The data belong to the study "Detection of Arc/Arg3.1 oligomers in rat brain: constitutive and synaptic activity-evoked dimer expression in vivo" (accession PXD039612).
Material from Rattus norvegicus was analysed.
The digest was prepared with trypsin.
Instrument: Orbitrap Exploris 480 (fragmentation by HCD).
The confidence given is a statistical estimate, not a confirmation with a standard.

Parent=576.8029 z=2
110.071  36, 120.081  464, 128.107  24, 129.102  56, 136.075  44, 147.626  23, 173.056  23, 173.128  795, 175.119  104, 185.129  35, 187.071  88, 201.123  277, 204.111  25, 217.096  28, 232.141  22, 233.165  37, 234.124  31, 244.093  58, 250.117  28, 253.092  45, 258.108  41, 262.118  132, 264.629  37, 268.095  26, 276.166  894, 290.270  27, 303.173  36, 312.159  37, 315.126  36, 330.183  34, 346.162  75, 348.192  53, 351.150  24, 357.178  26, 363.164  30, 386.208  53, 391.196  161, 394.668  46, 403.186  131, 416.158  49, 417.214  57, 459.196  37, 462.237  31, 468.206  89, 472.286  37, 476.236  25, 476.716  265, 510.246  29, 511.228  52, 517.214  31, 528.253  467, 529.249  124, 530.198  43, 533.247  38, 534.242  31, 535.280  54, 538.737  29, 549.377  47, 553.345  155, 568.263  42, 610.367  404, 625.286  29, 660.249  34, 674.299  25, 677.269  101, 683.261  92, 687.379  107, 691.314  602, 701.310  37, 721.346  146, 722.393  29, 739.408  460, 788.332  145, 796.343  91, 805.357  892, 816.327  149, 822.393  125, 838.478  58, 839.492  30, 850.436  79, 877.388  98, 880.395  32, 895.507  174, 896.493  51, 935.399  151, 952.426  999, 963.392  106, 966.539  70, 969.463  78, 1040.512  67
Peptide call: GEAGVEGPPLAR
Certainty: fairly high
Molecular formula: C49H81N15O17; Calculated mass: 1151.5935 Da; Precursor mass error: -1.9 ppm; Matched intensity: 14%; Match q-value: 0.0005; Species: Rattus norvegicus; Neutral mass: 1151.591 Da
Ions assigned: y1 at 175.119 | y5 at 553.345 | y6 at 610.367 | y7 at 739.408 | y8 at 838.478 | y9 at 895.507 | y10 at 966.539 | b2 at 187.071 | b3 at 258.108 | b4 at 315.126